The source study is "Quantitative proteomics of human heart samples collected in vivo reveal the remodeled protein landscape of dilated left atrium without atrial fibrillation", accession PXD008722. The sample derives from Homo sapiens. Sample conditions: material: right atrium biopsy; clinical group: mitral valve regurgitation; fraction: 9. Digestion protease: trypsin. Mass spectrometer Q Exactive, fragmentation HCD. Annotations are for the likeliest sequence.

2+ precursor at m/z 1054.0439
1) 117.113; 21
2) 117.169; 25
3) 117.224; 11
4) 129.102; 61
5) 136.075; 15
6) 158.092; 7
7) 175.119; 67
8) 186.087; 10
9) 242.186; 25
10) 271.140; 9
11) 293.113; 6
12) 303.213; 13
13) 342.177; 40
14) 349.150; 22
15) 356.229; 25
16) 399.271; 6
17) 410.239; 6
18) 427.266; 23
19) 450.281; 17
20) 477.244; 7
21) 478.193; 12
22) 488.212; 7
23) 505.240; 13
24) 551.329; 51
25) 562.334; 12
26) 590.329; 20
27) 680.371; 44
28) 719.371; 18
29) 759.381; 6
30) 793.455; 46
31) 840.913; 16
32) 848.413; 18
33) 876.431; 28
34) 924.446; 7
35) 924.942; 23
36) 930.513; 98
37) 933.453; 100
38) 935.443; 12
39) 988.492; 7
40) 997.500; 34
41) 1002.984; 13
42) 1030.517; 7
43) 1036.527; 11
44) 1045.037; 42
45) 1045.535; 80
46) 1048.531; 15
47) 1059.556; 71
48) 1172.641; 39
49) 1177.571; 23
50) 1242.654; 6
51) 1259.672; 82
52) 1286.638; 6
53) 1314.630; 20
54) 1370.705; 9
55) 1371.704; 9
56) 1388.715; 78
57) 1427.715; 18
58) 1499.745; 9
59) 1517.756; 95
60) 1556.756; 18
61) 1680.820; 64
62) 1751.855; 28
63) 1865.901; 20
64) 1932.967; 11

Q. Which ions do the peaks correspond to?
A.
175.119 y1 +R
303.213 y2 +K
450.281 y3 +F
551.329 y4 +T
680.371 y5 +E
793.455 y6 +L
930.513 y7 +H
1059.556 y8 +E
1172.641 y9 +L
1259.672 y10 +S
1388.715 y11 +E
1517.756 y12 +E
759.381 y12++
1680.820 y13 +Y
840.913 y13++
1751.855 y14 +A
876.431 y14++
1865.901 y15 +N
933.453 y15++
997.500 y16++ +K
242.186 b2 +LK
356.229 b3 +N
427.266 b4 +A
590.329 b5 +Y
719.371 b6 +E
848.413 b7 +E
935.443 b8 +S
1048.531 b9 +L
1177.571 b10 +E
1314.630 b11 +H
1427.715 b12 +L
1556.756 b13 +E
1932.967 b16 +TFK
158.092 y1-NH3
1242.654 y10-NH3
1370.705 y11-H2O
1499.745 y12-H2O
924.446 y15-H2O++
924.942 y15-NH3++
988.492 y16-H2O++
410.239 b4-NH3
1030.517 b9-H2O
399.271 a4
562.334 a5
1286.638 a11
1045.037 prec-H2O++
1045.535 prec-NH3++
186.087 internal NA
293.113 internal YE
349.150 internal NAY
477.244 internal KNAY
478.193 internal NAYE
136.075 immonium Y
1371.704 y11-H2O iso1

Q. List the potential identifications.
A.
1) LKNAYEESLEHLETFKR [99%]

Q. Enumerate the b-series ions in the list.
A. b2, b3, b4, b5, b6, b7, b8, b9, b10, b11, b12, b13 and b16.

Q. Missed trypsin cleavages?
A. n = 2; after K2 and K16.

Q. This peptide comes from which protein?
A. Myosin-6 (MYH6, P13533), residues 1486 to 1502 (not unique: other genes encoding it, 1).

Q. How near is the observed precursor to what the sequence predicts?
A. The expected m/z is 1054.0446, making the error -0.6 ppm.